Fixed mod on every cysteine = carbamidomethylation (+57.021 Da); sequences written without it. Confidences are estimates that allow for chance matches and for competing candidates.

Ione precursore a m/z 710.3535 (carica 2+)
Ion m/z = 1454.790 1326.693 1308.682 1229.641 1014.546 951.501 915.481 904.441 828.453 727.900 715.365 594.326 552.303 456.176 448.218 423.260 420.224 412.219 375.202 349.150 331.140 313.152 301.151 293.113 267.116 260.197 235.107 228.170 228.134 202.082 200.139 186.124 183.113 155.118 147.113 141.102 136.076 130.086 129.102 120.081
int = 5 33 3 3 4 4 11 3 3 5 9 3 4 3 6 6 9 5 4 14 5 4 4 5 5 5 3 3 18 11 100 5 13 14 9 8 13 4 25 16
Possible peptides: {"M(ox)YGLNSTIFMVK": 0.40, "MYGLNSTIFM(ox)VK": 0.20, "other": 0.40}
Too few site-determining ions to place the modification firmly.
Measured neutral mass: 1418.692 Da
Identified fragments for the first candidate: imm. F (120.081), y(1)-H2O (129.102), y(1)-NH3 (130.086), imm. Y (136.076), y(1) (147.113), y(2)-H2O (228.170)

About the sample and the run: Recorded for this sample: organism: Metallosphaera javensis and Candidatus Micrarchaeota ARM-1; material: whole cells; treatment: co-culture with symbiont ARM-1. For digestion, trypsin was used. The measurements used Orbitrap Exploris 480 as the mass spectrometer and HCD for fragmentation.